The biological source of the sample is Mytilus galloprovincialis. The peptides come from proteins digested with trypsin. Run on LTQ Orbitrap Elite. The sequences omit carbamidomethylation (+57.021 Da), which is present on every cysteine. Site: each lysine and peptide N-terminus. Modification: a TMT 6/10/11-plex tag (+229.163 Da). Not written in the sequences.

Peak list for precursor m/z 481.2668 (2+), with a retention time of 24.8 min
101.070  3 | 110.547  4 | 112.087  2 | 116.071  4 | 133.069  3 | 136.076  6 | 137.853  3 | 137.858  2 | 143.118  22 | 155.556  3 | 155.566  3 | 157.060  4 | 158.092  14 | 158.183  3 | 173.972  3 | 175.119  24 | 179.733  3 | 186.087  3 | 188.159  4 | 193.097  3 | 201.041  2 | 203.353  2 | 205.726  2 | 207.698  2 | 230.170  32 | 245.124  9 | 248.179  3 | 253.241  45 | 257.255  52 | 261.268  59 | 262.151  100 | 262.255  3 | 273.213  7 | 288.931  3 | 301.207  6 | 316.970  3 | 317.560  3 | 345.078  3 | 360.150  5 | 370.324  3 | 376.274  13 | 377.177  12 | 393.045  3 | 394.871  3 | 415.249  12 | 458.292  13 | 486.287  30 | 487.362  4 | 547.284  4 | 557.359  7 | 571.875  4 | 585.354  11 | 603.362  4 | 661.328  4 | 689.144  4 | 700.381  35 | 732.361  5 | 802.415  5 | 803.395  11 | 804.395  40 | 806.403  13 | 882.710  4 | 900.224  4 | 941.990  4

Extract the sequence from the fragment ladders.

With a charge of 2+, the precursor at m/z 481.2668 amounts to 960.519 Da as a neutral molecule.

Starting from water plus a proton (19.018), the y series reads from the C-terminus:
y1 175.119: +156.101 = R
y2 262.151: +87.032 = S
y3 377.177: +115.026 = possibly D
y5 547.284: +170.107 = maybe A + V, or G + L/I; order not shown
y6 661.328: +114.044 = N
Delta (MH+ - last y): 300.20 = A with the terminal +229.16

The b-ion series, read from the N-terminus, with a start of 1.007 (one proton):
b1 301.207: +300.200 = A with the terminal +229.16
b2 415.249: +114.042 = N
b3 486.287: +71.038 = A
b4 585.354: +99.067 = V
b5 700.381: +115.027 = possibly D
MH+ less water exceeds the last b ion by 243.13, corresponding to maybe R + S; order not shown

Sequence with mass gaps: ANAV[115.027]SR.

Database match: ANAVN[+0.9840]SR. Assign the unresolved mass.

The gap of 115.027 is N[+0.9840], calculated 115.027.
Calculated mass 960.519 Da; observed 960.519 Da.

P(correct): 99%
Identified fragments:
ion	m/z
immonium R-NH3	112.087
y1-NH3	158.092
y1	175.119
int(NA)	186.087
cleaved tag	230.170
y2-NH3	245.124
y2	262.151
a1	273.213
b1	301.207
y3-NH3	360.150
y3	377.177
b2	415.249
a3	458.292
b3	486.287
y5	547.284
a4	557.359
b4	585.354
y6	661.328
b5	700.381